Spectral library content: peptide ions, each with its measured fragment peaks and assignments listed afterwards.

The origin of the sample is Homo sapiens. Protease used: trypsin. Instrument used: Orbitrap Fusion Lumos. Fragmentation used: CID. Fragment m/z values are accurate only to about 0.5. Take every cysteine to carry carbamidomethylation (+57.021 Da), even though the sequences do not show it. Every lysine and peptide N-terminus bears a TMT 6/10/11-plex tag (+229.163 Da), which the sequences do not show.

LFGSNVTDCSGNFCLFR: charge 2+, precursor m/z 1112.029
1994.3 (57)
1993.6 (39)
1881.0 (440) "y16"
1788.8 (44) "b14"
1734.7 (83) "y15 isotope"
1733.7 (231) "y15"
1693.8 (73)
1692.8 (45)
1676.7 (60) "y14"
1628.7 (84) "b13"
1589.7 (151) "y13"
1481.8 (93) "b12"
1475.7 (139) "y12"
1377.8 (92) "y11 isotope"
1376.6 (420) "y11"
1367.0 (38)
1310.6 (52) "b10"
1298.6 (54)
1276.6 (47) "y10 isotope"
1275.5 (132) "y10"
1225.7 (149)
1223.6 (82) "b9"
1221.5 (54)
1161.5 (326) "y9 isotope"
1160.4 (919) "y9"
1143.4 (61) "y9-NH3"
1103.1 (74) "parent-H2O++"
1097.0 (40)
1094.7 (116)
1093.8 (64)
1090.3 (95)
1089.5 (41)
1080.4 (45)
1079.8 (40)
1069.8 (44)
1066.7 (220)
1063.8 (999) "b8"
1057.8 (45)
1046.3 (58)
1010.4 (49)
1000.5 (116) "y8"
966.4 (41)
965.5 (54)
948.5 (92) "b7"
913.5 (125) "y7"
912.0 (247)
848.5 (40) "b6 isotope"
847.4 (280) "b6"
839.3 (45)
819.3 (92)
818.4 (42)
814.8 (74)
799.4 (43)
749.3 (74) "b5 isotope"
748.4 (286) "b5"
742.5 (79) "y5"
720.4 (40) "a5"
634.4 (98) "b4"
595.3 (51) "y4"
578.3 (37) "y4-NH3"
547.3 (80) "b3"
531.2 (44)
490.4 (166) "b2"
343.2 (56) "b1"
Conf.: 99%

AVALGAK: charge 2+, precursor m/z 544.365
933.7 (393)
932.5 (154)
930.6 (290)
929.7 (260)
915.7 (104)
858.7 (165)
787.5 (150) "y6"
736.8 (87)
730.4 (196)
721.2 (73)
712.3 (207) "b6"
688.5 (385) "y5"
678.1 (64)
670.4 (79) "y5-H2O"
643.3 (73)
641.4 (76) "b5"
621.3 (78)
620.3 (229)
617.4 (337) "y4"
614.2 (80)
600.3 (86)
594.4 (163)
584.4 (242) "b4"
557.3 (87)
538.3 (79)
535.9 (299)
535.2 (355) "parent-H2O++"
532.4 (66)
528.0 (276)
526.4 (229)
523.4 (303)
521.6 (197)
518.9 (126)
516.1 (107)
513.9 (421)
512.8 (330)
511.4 (118)
509.4 (58)
507.5 (90)
506.5 (162)
505.4 (77) "y3 isotope"
504.5 (594) "y3"
481.2 (107)
475.1 (295)
473.3 (68)
471.3 (418) "b3"
470.0 (108)
469.1 (100)
459.4 (68)
457.4 (80)
449.9 (84)
447.5 (146) "y2"
441.3 (92)
414.8 (168)
409.9 (94)
400.3 (264) "b2"
377.1 (74) "y1 isotope"
376.3 (999) "y1"
372.3 (60) "a2"
367.3 (57)
358.3 (139) "y1-H2O"
301.2 (171) "b1"
248.3 (86)
230.2 (287)
Conf.: 99%